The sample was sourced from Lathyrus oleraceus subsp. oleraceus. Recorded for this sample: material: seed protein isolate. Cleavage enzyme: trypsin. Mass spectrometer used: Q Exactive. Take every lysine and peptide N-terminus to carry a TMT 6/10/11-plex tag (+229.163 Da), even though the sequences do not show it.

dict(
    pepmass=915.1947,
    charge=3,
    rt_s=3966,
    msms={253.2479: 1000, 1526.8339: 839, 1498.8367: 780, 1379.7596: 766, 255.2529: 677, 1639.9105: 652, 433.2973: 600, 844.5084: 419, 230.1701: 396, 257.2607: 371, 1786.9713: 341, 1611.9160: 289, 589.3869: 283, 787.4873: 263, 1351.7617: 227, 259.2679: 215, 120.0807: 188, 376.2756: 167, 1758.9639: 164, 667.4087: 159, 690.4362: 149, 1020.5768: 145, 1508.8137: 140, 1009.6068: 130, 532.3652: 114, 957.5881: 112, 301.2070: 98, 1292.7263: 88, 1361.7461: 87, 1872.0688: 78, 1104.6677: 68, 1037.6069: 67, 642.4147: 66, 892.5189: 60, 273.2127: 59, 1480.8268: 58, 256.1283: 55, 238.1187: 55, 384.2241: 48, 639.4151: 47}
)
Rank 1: AGLGRPQQPTGSFLFLGPTGVGK - 0.99
PTMs: only the fixed ones
Molecular formula: C120[13C]8H205N31[15N]2O33
Error: +1.3 ppm
Matched intensity: 74%
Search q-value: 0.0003
Fragment annotation: imm F 120.0807 | tag ion 230.1701 | int. PTG-H2O 238.1187 | int. PTG 256.1283 | a1 273.2127 | b1 301.2070 | y1 376.2756 | y2 433.2973 | y3 532.3652 | y4 589.3869 | b5-NH3 667.4087 | y5 690.4362 | y6 787.4873 | y7 844.5084 | b7-NH3 892.5189 | y8 957.5881 | a8 1009.6068 | b8-NH3 1020.5768 | b8 1037.6069 | y9 1104.6677 | b11 1292.7263 | a12 1351.7617 | b12-H2O 1361.7461 | b12 1379.7596 | a13 1498.8367 | b13-H2O 1508.8137 | b13 1526.8339 | a14 1611.9160 | b14 1639.9105 | b15 1786.9713